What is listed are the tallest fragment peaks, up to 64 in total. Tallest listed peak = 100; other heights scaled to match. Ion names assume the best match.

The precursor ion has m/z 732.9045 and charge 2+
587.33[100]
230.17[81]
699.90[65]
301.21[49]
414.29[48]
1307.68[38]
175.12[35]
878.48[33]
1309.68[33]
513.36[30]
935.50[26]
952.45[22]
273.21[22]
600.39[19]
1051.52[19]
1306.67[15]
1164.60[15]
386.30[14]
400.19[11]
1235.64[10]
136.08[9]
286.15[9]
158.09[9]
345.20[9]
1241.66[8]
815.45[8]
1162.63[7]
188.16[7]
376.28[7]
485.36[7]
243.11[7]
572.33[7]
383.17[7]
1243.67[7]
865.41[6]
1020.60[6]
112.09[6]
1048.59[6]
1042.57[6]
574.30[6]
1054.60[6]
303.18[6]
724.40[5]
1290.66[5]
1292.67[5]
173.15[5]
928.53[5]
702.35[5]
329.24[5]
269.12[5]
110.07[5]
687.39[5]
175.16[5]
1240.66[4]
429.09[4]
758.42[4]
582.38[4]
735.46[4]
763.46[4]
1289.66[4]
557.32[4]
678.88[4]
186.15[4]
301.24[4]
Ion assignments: y1 +R (175.12) | y2 +Q (303.18) | y5 +GLN (587.33) | y6 +D (702.35) | y7 +Y (865.41) | y8 +S (952.45) | y9 +V (1051.52) | y10 +L (1164.60) | b1 +[+229.1629]-A (301.21) | b2 +L (414.29) | b3 +V (513.36) | b4 +S (600.39) | b5 +Y (763.46) | b6 +D (878.48) | b7 +G (935.50) | b8 +L (1048.59) | b9 +N (1162.63) | y1-NH3 (158.09) | y2-NH3 (286.15) | y3-NH3 (400.19) | b4-H2O (582.38) | a1 (273.21) | a2 (386.30) | a3 (485.36) | a5 (735.46) | a8 (1020.60) | precursor-NH3++ (724.40) | int(NQ) (243.11) | imm R-NH3 (112.09) | imm Y (136.08) | intact tag (230.17)
Proposed sequence: [+229.1629]-ALVSYDGLNQR
Assignment confidence: almost certain
Calculated monoisotopic mass: 1463.7935 Da | Matched intensity: 66% | From protein: Mammalian ependymin-related protein 1 (Epdr1, Q5XII0) | Position in protein: 65-75 | Taxon: Rattus norvegicus | Order not shown by the fragments: none

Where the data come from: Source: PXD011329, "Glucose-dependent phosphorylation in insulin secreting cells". The analysed material came from Rattus norvegicus. Experimental condition: strain: INS-1E; material: cell lysate; medium: Krebs-Ringer bicarbonate HEPES buffer; multiplexed conditions: high glucose 16.7 mM and low glucose 2.5 mM at 5, 30 and 60 min. The peptides result from digestion with trypsin. What were the spectra measured on? LTQ Orbitrap Elite.